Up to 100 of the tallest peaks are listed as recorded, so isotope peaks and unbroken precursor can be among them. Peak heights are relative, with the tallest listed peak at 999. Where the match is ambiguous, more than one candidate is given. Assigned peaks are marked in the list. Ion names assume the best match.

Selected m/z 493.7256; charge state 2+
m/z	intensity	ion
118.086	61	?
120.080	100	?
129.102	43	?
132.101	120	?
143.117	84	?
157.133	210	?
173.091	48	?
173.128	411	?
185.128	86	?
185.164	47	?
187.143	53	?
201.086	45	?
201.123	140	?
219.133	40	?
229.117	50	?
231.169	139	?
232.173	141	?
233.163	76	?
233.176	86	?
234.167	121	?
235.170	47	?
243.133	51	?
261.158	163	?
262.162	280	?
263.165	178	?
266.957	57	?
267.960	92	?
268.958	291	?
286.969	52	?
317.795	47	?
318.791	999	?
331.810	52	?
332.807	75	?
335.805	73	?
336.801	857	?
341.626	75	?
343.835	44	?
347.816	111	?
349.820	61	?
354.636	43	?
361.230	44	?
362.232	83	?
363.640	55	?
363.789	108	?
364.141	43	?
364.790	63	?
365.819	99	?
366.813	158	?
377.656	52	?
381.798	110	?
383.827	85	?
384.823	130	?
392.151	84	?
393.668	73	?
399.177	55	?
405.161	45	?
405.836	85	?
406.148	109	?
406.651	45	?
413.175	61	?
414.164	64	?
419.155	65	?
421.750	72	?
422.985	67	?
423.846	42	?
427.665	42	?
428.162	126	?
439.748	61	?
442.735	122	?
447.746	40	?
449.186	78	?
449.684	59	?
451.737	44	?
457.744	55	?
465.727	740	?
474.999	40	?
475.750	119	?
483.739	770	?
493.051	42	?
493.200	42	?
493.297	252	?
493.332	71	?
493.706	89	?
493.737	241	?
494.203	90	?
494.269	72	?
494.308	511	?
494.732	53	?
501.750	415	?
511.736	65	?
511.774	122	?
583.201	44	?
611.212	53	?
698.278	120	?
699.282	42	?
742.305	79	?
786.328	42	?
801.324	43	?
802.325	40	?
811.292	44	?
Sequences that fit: not identified
Precursor neutral mass: 985.437 Da

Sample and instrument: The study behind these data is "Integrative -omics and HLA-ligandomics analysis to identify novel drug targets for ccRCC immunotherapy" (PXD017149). The sample derives from Homo sapiens. Sample details: material: tumor tissue; clinical group: clear cell renal cell carcinoma; extract: HLA class I peptides (W6/32 immunoprecipitation). Enzyme: none (no digestion step). The fragmentation method was HCD, and the measurements were made on LTQ Orbitrap.